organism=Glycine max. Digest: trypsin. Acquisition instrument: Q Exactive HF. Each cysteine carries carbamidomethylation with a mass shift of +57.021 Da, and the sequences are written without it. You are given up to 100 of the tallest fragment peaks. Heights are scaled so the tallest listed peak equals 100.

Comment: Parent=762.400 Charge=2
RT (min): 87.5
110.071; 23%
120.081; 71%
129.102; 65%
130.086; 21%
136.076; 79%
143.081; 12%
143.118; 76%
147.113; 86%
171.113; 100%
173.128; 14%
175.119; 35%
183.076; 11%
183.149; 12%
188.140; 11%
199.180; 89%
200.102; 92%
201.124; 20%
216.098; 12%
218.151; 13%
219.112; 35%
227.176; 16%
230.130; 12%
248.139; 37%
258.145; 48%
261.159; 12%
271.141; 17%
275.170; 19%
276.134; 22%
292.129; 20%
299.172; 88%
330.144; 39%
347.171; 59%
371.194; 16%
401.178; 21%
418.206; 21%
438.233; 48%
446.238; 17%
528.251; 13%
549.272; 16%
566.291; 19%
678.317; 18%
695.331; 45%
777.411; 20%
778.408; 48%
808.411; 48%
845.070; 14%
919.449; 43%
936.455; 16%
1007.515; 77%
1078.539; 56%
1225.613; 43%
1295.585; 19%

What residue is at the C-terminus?
Lysine (K)

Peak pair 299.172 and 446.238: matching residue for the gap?
It works out to 147.066, which fits phenylalanine (F) (residue mass 147.068).

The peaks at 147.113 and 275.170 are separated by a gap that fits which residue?
A residue mass of 128.059, that of glutamine (Q), matches the observed gap of 128.057.

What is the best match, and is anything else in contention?
VAQFAAQLEQYQK
Probability correct: 99%
Next best: none close

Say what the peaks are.
147.11 -> y1, 275.17 -> y2, 438.23 -> y3, 566.29 -> y4, 695.33 -> y5, 808.41 -> y6, 1007.52 -> y8, 1078.54 -> y9, 1225.61 -> y10, 171.11 -> b2, 299.17 -> b3, 446.24 -> b4, 129.10 -> y1-H2O, 130.09 -> y1-NH3, 258.15 -> y2-NH3, 549.27 -> y4-NH3, 678.32 -> y5-NH3, 919.45 -> y7-NH3, 143.12 -> a2, 143.08 -> AA internal, 200.10 -> AQ internal, 219.11 -> FA internal, 248.14 -> QF-CO internal, 271.14 -> AAQ internal, 276.13 -> QF internal, 292.13 -> QY internal, 347.17 -> AQF internal, 371.19 -> QLE internal, 418.21 -> AQFA internal, 120.08 -> F immonium, 136.08 -> Y immonium

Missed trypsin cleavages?
It has none.